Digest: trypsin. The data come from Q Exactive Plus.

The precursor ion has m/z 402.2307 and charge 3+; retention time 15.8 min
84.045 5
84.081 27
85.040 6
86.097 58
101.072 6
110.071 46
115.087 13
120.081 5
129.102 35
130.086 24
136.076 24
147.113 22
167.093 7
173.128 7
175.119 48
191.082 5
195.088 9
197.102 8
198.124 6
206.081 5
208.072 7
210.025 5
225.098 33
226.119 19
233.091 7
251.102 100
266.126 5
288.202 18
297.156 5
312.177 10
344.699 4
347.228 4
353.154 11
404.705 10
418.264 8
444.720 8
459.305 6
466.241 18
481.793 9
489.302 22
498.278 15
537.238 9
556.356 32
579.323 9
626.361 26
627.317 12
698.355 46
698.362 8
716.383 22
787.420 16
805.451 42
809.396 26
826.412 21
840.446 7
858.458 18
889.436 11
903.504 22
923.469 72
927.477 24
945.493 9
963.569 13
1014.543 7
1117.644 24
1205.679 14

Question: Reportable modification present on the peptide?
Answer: No modification to report.

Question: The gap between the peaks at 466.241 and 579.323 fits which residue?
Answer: A difference of 113.082 is observed; it matches leucine or isoleucine (L/I), residue mass 113.084.

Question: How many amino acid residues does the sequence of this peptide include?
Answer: Its length is 11 residues.

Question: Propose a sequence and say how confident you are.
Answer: SHQLIHAASLK
Match probability: 99%

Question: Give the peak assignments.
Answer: 86.097 -> imm L/I, 110.071 -> imm H, 129.102 -> y1-H2O, 225.098 -> b2, 84.081 -> imm K-NH3, 626.361 -> y6, 1117.644 -> y10, 130.086 -> y1-NH3, 927.477 -> b9-H2O, 147.113 -> y1, 716.383 -> b6, 489.302 -> y5, 858.458 -> b8, 466.241 -> b4, 787.420 -> b7, 963.569 -> y9-NH3, 353.154 -> b3, 579.323 -> b5, 481.793 -> y9-H2O²⁺, 945.493 -> b9, 197.102 -> a2, 418.264 -> y4, 840.446 -> b8-H2O, 101.072 -> imm Q, 84.045 -> imm Q-NH3, 347.228 -> y3

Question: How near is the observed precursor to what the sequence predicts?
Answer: A theoretical m/z of 402.2314 puts the error at -1.8 ppm.

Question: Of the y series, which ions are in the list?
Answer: y1, y3, y4, y5, y6 and y10.

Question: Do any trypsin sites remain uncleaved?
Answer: Zero.

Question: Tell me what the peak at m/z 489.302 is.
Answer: Identity of m/z 489.302: y5 - the last 5 residues (AASLK), charge 1+.